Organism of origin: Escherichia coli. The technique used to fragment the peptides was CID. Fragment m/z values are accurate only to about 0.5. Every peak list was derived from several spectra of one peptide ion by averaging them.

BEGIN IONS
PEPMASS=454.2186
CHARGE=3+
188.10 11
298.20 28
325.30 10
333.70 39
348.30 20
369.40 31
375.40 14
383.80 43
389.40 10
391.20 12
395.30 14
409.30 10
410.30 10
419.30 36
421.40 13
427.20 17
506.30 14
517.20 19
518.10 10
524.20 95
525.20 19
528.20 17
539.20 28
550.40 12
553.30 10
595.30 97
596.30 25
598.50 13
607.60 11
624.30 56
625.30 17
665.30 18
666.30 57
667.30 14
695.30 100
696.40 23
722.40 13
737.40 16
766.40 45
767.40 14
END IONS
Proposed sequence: APTGEPAAAAEM(+15.99)TK, firm, 99%
Calculated monoisotopic mass: 1359.6340 Da; Matched intensity: 76%; Backbone bonds with an ion: 6 of 13; Source protein: 5-methyltetrahydropteroyltriglutamate--homocysteine methyltransferase (metE, P25665); Location: 104-117; Protein's organism: Escherichia coli; Stretches of unproven order: A1-P6, M12-K14
Fragment ions: y(5) 2+ = 298.20; y(6) 2+ = 333.70; b(8) 2+ = 348.30; y(7) 2+ = 369.40; b(9) 2+ = 383.80; y(3) = 395.30; b(10)-H2O 2+ = 410.30; b(10) 2+ = 419.30; y(4) = 524.20; y(4) M+1 = 525.20; b(6) = 553.30; y(5) = 595.30; y(5) M+1 = 596.30; b(7) = 624.30; b(7) M+1 = 625.30; y(6) = 666.30; y(6) M+1 = 667.30; b(8) = 695.30; b(8) M+1 = 696.40; y(7) = 737.40; b(9) = 766.40; b(9) M+1 = 767.40